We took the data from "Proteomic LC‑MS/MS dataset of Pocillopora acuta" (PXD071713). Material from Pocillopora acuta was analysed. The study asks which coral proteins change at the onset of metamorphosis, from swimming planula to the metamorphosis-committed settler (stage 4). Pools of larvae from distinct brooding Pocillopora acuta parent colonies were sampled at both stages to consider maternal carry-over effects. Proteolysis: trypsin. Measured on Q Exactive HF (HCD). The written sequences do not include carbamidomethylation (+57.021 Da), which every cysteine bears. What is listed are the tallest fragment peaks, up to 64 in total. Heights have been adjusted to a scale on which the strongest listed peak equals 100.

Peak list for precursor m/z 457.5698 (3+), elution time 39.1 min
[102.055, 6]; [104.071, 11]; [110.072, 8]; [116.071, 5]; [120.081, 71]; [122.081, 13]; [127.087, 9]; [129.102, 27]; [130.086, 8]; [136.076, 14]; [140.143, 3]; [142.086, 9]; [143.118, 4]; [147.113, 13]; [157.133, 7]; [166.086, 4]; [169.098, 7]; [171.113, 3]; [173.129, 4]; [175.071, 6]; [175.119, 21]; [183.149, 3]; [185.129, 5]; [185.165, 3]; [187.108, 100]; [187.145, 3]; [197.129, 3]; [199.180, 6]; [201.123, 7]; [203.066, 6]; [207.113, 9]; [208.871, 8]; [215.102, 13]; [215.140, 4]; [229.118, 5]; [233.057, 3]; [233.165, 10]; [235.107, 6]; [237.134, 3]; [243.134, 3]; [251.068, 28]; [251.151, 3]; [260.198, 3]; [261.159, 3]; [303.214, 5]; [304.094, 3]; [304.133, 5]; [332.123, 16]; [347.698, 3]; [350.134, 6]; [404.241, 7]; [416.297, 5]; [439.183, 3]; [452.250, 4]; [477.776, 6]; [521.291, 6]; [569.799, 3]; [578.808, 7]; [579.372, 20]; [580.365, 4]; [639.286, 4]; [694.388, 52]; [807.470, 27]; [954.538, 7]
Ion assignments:
175.119 → y1
303.214 → y2
416.297 → y3
579.372 → y4
694.388 → y5
347.698 → y5^2+
807.470 → y6
404.241 → y6^2+
954.538 → y7
477.776 → y7^2+
521.291 → y8^2+
578.808 → y9^2+
215.102 → b2
569.799 → y9-H2O^2+
187.108 → a2
175.071 → DS-CO internal
201.123 → ID-CO internal
203.066 → DS internal
207.113 → SF-CO internal
229.118 → ID internal
233.165 → FI-CO internal
235.107 → SF internal
261.159 → FI internal
332.123 → DSF-H2O internal
350.134 → DSF internal
120.081 → F immonium
136.076 → Y immonium
Proposed sequence: DVDSFIDYLKR
Estimated confidence: 99%
Other possibilities: none close
PTMs: none
Molecular formula: C62H95N15O20
Error: -0.2 ppm
Intensity explained: 65%
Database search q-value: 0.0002
Order not fixed by the main ion series: D1-V2